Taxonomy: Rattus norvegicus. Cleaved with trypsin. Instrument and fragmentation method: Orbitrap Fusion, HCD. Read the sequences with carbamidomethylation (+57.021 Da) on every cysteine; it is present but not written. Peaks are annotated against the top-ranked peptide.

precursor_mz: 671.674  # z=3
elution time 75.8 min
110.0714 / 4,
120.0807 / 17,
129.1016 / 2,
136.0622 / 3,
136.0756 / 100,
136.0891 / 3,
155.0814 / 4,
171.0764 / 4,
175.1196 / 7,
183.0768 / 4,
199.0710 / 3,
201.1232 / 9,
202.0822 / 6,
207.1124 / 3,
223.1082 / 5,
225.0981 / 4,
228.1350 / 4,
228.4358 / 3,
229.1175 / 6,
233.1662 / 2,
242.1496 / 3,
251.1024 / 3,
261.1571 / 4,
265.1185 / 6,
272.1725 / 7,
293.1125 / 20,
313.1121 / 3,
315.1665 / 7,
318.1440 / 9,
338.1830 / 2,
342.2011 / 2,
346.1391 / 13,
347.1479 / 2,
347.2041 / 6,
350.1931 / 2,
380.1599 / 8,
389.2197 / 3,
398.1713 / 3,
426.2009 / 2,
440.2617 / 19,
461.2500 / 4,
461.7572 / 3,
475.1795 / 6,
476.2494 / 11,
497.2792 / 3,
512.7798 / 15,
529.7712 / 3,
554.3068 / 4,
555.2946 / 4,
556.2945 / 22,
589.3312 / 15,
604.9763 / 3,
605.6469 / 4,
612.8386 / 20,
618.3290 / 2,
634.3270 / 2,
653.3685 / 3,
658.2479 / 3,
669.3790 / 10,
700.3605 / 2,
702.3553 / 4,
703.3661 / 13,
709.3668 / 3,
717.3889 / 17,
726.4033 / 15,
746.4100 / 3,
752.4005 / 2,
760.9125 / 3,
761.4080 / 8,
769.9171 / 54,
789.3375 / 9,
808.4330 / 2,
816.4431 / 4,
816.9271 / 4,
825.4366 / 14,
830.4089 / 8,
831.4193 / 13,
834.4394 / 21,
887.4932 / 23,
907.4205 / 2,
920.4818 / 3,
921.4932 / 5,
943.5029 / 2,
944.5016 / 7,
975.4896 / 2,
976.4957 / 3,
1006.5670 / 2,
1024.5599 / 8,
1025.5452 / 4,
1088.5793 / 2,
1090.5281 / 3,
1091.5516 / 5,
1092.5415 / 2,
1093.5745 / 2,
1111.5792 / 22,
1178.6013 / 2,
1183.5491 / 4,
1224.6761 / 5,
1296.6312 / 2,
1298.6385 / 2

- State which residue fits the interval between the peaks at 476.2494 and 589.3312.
  The gap is 113.0818, which matches leucine or isoleucine (L/I), residue mass 113.0841.

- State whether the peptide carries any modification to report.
  Yes, record cyclisation to pyroglutamate on the N-terminus.

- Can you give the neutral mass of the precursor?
  2012.000 Da, i.e. (m/z − 1.00728) × 3.

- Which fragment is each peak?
  175.1196 y(1)
347.2041 y(3)
476.2494 y(4)
589.3312 y(5)
717.3889 y(6)
887.4932 y(8)
1024.5599 y(9)
512.7798 y(9)++
1111.5792 y(10)
556.2945 y(10)++
1224.6761 y(11)
612.8386 y(11)++
669.3790 y(12)++
726.4033 y(13)++
769.9171 y(14)++
834.4394 y(15)++
183.0768 b(2)
346.1391 b(3)
475.1795 b(4)
789.3375 b(7)
1183.5491 b(11)
1296.6312 b(12)
700.3605 y(6)-NH3
350.1931 y(6)-H2O++
1093.5745 y(10)-H2O
760.9125 y(14)-H2O++
761.4080 y(14)-NH3++
825.4366 y(15)-H2O++
658.2479 b(6)-H2O
155.0814 a(2)
318.1440 a(3)
201.1232 internal IS
202.0822 internal SN
225.0981 internal SH
228.1350 internal NL
242.1496 internal LQ
265.1185 internal YE-CO
293.1125 internal YE
315.1665 internal SNL
338.1830 internal ISH
110.0714 immonium H
136.0756 immonium Y

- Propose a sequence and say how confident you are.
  {"[-17.0265]-QAYESNLISHGLQLEATR": 0.99}

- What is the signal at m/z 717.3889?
  m/z 717.3889: y(6), the last 6 residues (QLEATR), charge 1+.

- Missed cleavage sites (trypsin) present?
  None were missed.

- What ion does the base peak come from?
  What appears at m/z 136.0756 is immonium Y, namely the immonium ion of tyrosine.

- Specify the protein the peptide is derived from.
  Anoctamin (Ano6, A0A8I6AA94), residues 120 to 137 (other genes whose proteins hold it: 1).